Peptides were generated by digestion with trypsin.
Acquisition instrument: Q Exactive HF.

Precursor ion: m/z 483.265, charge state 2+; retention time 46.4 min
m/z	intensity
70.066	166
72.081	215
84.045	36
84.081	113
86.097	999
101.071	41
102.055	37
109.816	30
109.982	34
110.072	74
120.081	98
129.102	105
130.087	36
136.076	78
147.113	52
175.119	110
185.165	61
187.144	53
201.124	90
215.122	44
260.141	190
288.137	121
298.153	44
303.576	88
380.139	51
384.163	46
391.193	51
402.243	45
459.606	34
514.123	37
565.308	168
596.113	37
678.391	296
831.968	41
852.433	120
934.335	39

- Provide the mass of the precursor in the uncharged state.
  964.515 Da, calculated as (m/z − 1.00728) × 2.

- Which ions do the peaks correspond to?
  y1+ +R	175.119
y3+ +NL	402.243
y4+ +Y	565.308
y5+ +L	678.391
y6+ +C(pam)	852.433
b2+ +LC(pam)	288.137
a2+	260.141
internal LYN	391.193
imm(L/I)	86.097
imm(Y)	136.076

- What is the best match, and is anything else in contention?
  LC(pam)LYNLR - 98%

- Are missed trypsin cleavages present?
  No, none.